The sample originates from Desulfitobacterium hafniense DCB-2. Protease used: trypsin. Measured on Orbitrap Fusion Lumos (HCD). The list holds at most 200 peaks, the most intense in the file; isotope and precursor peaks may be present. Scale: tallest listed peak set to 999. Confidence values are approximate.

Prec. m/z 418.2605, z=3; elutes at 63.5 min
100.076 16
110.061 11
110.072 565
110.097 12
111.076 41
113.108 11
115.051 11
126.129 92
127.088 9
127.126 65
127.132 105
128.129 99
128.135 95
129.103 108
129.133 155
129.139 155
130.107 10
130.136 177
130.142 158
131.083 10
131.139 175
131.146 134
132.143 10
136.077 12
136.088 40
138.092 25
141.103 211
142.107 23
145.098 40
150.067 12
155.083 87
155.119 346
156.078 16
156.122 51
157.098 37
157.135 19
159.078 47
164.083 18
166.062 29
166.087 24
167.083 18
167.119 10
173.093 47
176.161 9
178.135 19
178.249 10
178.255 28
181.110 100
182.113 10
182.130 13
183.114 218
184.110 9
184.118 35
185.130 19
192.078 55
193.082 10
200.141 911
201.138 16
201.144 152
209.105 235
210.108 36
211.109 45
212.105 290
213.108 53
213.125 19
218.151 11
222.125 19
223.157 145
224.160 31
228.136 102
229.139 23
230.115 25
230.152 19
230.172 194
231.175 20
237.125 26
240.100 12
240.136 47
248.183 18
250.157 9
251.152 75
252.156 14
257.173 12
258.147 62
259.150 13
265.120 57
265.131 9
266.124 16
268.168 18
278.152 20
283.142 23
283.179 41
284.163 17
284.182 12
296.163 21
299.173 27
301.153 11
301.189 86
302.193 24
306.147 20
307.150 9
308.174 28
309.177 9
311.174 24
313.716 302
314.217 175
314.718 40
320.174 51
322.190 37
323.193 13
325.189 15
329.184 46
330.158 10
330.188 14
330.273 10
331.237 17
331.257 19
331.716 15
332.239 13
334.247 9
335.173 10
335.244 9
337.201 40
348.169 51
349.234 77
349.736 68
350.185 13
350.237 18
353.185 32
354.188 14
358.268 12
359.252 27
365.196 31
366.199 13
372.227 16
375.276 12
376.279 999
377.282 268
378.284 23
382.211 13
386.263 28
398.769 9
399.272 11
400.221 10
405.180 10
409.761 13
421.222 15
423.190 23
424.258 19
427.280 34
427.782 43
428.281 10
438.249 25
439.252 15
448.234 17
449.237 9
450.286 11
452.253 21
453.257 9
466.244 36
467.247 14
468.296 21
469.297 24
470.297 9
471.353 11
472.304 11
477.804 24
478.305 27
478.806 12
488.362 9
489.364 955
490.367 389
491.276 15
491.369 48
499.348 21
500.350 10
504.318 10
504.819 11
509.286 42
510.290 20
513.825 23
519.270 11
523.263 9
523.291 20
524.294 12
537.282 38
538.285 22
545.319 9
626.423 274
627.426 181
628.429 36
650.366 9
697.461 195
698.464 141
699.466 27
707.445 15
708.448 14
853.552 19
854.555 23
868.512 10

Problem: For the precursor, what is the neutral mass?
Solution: With 1.00728 as the proton mass, (m/z − 1.00728) × 3 = 1251.760 Da.

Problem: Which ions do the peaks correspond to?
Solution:
376.28  y1
489.36  y2
626.42  y3
313.72  y3(2+)
697.46  y4
349.23  y4(2+)
398.77  y5(2+)
853.55  y6
427.28  y6(2+)
477.80  y7(2+)
228.14  b2
299.17  b3
400.22  b4
358.27  y1-18
359.25  y1-17
471.35  y2-18
504.32  y8-18(2+)
211.11  b2-17
382.21  b4-18
200.14  a2
372.23  a4
129.10  int(GV-28)
131.08  int(TG-28)
145.10  int(AT-28)
155.08  int(AT-18)
157.10  int(GV)
157.14  int(IA-28)
159.08  int(TG)
173.09  int(AT)
181.11  int(AH-28)
185.13  int(IA)
209.11  int(AH)
212.11  int(ATG-18)
223.16  int(HI-28)
230.12  int(ATG)
240.14  int(TGV-18)
251.15  int(HI)
258.15  int(TGV)
308.17  int(VAH)
322.19  int(AHI)
329.18  int(ATGV)
365.20  int(GVAH)
110.07  imm(H)
230.17  tag ion
126.13  reporter ion
127.13  reporter ion
127.13  reporter ion
128.13  reporter ion
128.14  reporter ion
129.13  reporter ion
129.14  reporter ion
130.14  reporter ion
130.14  reporter ion
131.14  reporter ion
131.15  reporter ion
111.08  imm(H)+i
130.11  int(GV-28)+i
132.14  reporter ion+i
182.11  int(AH-28)+i
201.14  a2+i
210.11  int(AH)+i
213.11  int(ATG-18)+i
224.16  int(HI-28)+i
229.14  b2+i
231.18  tag ion+i
252.16  int(HI)+i
259.15  int(TGV)+i
309.18  int(VAH)+i
314.22  y3(2+)+i
314.72  y3(2+)+2i
323.19  int(AHI)+i
330.19  int(ATGV)+i
349.74  y4(2+)+i
350.24  y4(2+)+2i
366.20  int(GVAH)+i
377.28  y1+i
378.28  y1+2i
478.31  y7(2+)+i
478.81  y7(2+)+2i
490.37  y2+i
491.37  y2+2i
504.82  y8-18(2+)+i
627.43  y3+i
628.43  y3+2i
698.46  y4+i
699.47  y4+2i

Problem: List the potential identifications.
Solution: NIATGVAHIK(+229.16) - firm, 99%

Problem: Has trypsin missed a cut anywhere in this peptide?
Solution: No missed cleavages.

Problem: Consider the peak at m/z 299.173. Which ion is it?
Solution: The peak at m/z 299.173 comes from b3, that is, the first 3 residues (NIA), charge 1+.

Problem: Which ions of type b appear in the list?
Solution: b2, b3 and b4.